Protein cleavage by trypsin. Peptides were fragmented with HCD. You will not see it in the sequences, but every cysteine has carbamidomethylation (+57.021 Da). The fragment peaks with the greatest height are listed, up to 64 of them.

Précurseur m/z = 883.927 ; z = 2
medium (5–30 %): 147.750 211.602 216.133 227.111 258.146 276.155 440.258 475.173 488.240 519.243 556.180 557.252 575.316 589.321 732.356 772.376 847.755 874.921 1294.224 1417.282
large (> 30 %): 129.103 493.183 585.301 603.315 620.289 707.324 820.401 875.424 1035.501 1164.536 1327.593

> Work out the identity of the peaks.
276.155 -> y2; 519.243 -> y4; 620.289 -> y5; 707.324 -> y6; 820.401 -> y7; 1035.501 -> y9; 1164.536 -> y10; 1327.593 -> y11; 440.258 -> b4; 603.315 -> b5; 732.356 -> b6; 129.103 -> y1-H2O; 258.146 -> y2-H2O; 585.301 -> b5-H2O; 575.316 -> a5; 874.921 -> prec-H2O++; 875.424 -> prec-NH3++; 216.133 -> int(SK)

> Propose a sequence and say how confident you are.
[Gln->pyro-Glu]-QLSKYESQLSTNEEK
Certainty: 99%

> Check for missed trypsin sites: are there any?
Yes, 1; the enzyme did not cut after K4.

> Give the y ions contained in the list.
y2, y4, y5, y6, y7, y9, y10 and y11.

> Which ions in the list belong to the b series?
b4, b5 and b6.

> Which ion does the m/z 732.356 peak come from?
The identity of the m/z 732.356 peak is b6: the first 6 residues (QLSKYE), charge 1+.